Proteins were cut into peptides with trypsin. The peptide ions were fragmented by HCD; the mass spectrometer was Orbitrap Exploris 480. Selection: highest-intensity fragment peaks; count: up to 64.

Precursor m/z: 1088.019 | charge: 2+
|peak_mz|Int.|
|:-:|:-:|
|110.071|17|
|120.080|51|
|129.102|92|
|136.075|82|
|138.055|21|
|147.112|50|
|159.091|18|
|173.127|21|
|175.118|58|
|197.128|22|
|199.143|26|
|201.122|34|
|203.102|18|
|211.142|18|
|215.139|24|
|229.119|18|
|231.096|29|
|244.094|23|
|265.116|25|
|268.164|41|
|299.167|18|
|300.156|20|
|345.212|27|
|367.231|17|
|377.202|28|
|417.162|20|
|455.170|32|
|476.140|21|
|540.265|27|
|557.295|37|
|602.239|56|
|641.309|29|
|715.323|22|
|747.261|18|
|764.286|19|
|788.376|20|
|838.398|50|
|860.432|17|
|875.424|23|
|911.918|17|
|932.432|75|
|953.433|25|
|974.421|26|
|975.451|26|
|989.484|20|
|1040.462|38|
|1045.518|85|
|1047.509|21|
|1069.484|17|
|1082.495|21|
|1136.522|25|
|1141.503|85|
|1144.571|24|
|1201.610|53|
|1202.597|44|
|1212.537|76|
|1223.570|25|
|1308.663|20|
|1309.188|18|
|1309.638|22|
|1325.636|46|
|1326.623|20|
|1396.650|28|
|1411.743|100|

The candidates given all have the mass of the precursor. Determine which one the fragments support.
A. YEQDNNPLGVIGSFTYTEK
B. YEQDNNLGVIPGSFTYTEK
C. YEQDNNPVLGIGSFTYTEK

Candidate A: YEQDNNPLGVIGSFTYTEK. Series b and y, matched ions: 13 for A, 9 for B and 10 for C.

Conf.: high, 99%
What each peak is:
y13 1411.743
y1-H2O 129.102
y9 1045.518
imm Y 136.075
y8 932.432
y11 1201.610
imm F 120.080
y1 147.112
PLG internal 268.164
y5 641.309
y3 377.202
y4 540.265
b8 974.421
a2 265.116
y10 1144.571
y7 875.424
y6 788.376
b6 764.286
b6-NH3 747.261
PLGV internal 367.231